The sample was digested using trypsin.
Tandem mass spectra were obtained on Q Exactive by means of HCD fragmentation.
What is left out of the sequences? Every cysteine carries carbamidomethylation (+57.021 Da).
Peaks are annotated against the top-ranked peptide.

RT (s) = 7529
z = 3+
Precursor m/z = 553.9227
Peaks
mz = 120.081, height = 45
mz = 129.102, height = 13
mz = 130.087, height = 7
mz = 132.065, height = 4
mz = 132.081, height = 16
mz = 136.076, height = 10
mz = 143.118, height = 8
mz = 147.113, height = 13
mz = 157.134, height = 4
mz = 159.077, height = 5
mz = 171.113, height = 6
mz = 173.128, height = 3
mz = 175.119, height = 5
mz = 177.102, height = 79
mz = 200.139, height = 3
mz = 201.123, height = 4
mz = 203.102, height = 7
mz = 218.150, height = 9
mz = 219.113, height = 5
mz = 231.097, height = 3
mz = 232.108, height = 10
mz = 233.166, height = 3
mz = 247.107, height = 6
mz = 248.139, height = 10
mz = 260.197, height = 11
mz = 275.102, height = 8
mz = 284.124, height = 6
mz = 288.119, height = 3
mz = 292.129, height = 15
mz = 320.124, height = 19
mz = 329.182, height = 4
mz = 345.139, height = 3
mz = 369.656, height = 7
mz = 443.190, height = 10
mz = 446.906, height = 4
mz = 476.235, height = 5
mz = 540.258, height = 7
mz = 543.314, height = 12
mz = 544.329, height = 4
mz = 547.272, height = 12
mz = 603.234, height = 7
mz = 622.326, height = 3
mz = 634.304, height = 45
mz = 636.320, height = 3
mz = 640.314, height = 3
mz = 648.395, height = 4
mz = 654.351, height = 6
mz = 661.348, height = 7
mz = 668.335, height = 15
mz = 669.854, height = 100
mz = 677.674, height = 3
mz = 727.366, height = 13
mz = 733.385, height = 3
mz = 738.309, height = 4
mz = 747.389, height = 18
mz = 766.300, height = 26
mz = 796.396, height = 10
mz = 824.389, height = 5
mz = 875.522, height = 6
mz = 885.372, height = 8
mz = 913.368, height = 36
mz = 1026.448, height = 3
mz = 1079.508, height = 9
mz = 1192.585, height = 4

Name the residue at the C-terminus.
Residue: lysine (K).

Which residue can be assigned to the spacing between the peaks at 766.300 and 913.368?
Observed difference: 147.068. Matching residue: phenylalanine (F). Residue mass: 147.068.

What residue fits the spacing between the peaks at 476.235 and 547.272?
A residue mass of 71.037, that of alanine (A), matches the observed gap of 71.037.

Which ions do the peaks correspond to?
147.113 = y1+ +K, 218.150 = y2+ +A, 476.235 = y4+ +EE, 547.272 = y5+ +A, 634.304 = y6+ +S, 747.389 = y7+ +L, 603.234 = b5+, 766.300 = b6+ +Y, 913.368 = b7+ +F, 1026.448 = b8+ +L, 129.102 = y1-H2O+, 130.087 = y1-NH3+, 200.139 = y2-H2O+, 201.123 = y2-NH3+, 329.182 = y3-H2O+, 738.309 = a6+, 885.372 = a7+, 288.119 = SAE internal, 120.081 = F immonium, 136.076 = Y immonium

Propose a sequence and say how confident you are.
DTDRDYFLSAEEAK
Certainty: firm

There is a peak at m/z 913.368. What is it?
m/z: 913.368 | Ion: b7+ | Description: the first 7 residues (DTDRDYF), charge 1+

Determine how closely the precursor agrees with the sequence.
The computed m/z is 553.9214; the error is therefore +2.3 ppm.

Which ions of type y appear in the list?
y1, y2, y4, y5, y6 and y7.